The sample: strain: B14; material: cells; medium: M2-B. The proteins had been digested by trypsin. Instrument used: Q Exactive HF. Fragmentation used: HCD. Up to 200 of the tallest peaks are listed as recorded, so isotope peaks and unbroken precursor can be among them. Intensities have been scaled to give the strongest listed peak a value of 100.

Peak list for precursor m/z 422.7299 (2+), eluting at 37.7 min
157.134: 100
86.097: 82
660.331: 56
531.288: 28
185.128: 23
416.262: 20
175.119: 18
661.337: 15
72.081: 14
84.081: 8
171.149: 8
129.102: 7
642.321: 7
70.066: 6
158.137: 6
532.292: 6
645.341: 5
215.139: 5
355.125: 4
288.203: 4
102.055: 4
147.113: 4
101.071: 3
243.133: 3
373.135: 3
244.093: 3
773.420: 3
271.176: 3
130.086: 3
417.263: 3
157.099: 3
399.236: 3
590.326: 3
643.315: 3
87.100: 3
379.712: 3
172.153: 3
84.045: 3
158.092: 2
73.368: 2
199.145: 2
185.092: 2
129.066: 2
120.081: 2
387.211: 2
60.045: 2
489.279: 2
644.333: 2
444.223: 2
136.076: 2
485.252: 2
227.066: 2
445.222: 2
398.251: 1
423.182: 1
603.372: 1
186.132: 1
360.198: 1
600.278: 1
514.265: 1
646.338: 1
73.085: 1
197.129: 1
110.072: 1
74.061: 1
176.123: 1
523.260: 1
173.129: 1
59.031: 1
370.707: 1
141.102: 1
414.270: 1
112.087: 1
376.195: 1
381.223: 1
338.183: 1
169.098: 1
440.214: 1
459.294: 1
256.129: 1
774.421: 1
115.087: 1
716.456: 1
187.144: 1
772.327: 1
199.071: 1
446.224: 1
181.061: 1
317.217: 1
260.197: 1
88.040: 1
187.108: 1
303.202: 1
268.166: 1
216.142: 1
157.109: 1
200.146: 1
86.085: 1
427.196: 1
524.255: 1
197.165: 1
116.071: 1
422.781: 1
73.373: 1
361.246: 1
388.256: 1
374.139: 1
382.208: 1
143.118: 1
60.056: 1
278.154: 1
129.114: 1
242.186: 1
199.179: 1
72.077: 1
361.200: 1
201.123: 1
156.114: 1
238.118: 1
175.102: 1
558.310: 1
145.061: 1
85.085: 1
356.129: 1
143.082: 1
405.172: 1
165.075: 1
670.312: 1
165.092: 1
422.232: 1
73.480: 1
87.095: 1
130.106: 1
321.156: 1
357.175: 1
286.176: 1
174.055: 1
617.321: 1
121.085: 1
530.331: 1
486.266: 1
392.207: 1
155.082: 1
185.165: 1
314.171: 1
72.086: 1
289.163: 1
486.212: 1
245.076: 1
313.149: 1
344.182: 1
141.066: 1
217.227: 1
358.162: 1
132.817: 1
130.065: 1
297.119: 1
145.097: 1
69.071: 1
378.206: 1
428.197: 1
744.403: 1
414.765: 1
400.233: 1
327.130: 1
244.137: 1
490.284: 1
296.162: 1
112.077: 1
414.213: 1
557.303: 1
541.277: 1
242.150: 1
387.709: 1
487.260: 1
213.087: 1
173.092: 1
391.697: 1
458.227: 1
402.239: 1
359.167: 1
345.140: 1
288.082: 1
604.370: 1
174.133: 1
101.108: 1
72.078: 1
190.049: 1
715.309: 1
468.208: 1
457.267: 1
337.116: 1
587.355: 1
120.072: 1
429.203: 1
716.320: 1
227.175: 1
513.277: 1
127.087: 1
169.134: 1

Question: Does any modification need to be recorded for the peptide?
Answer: No, none to report.

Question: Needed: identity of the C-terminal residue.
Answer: That is arginine (R).

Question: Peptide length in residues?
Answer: The peptide is 7 residues long.

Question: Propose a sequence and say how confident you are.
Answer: {"ALEDQIR": "confident, 99%"}

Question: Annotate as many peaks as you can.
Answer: 175.119 y1, 288.203 y2, 416.262 y3, 531.288 y4, 660.331 y5, 773.420 y6, 387.211 y6++, 185.128 b2, 314.171 b3, 157.109 y1-H2O, 158.092 y1-NH3, 271.176 y2-NH3, 398.251 y3-H2O, 399.236 y3-NH3, 513.277 y4-H2O, 514.265 y4-NH3, 642.321 y5-H2O, 378.206 y6-H2O++, 296.162 b3-H2O, 157.134 a2, 286.176 a3, 414.213 prec-NH3++, 215.139 LE-CO internal, 227.066 ED-H2O internal, 242.150 QI internal, 243.133 LE internal, 245.076 ED internal, 355.125 EDQ-H2O internal, 357.175 DQI internal, 358.162 LED internal, 373.135 EDQ internal, 84.045 immonium E-H2O, 86.097 immonium L/I, 88.040 immonium D, 101.071 immonium Q, 102.055 immonium E, 112.087 immonium R-NH3, 129.114 immonium R, 87.100 immonium L/I isotope, 158.137 a2 isotope, 176.123 y1 isotope, 186.132 b2 isotope, 216.142 LE-CO internal isotope, 244.137 LE internal isotope, 356.129 EDQ-H2O internal isotope, 374.139 EDQ internal isotope, 387.709 y6++ isotope, 417.263 y3 isotope, 532.292 y4 isotope, 661.337 y5 isotope, 774.421 y6 isotope
Looks chimeric with: AGDDFYR [z=2] - 129.066 b2, 244.093 b3, 338.183 y2, 485.252 y3, 600.278 y4, 715.309 y5, 772.327 y6